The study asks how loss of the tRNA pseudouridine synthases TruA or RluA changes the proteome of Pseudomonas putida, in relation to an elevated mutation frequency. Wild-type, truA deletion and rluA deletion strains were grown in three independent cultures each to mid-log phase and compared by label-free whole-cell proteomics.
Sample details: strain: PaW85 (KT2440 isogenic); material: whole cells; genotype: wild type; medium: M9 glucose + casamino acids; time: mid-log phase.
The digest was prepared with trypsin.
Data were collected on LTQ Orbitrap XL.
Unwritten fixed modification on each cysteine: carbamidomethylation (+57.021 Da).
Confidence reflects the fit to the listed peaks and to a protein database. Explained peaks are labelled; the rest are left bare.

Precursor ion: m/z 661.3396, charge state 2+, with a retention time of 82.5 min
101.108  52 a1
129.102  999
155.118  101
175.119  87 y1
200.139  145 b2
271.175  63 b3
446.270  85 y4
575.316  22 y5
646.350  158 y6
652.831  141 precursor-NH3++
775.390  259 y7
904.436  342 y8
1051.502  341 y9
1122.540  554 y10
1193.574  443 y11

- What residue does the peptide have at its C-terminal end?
  Arginine, symbol R.

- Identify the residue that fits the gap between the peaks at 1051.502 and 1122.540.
  Spacing 71.038 -> alanine (A), residue mass 71.037.

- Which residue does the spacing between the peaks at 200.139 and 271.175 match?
  The gap is 71.036, which matches alanine (A), residue mass 71.037.

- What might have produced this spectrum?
  KAAFEEAELSAR, 99%

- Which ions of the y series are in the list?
  y1, y4, y5, y6, y7, y8, y9, y10 and y11.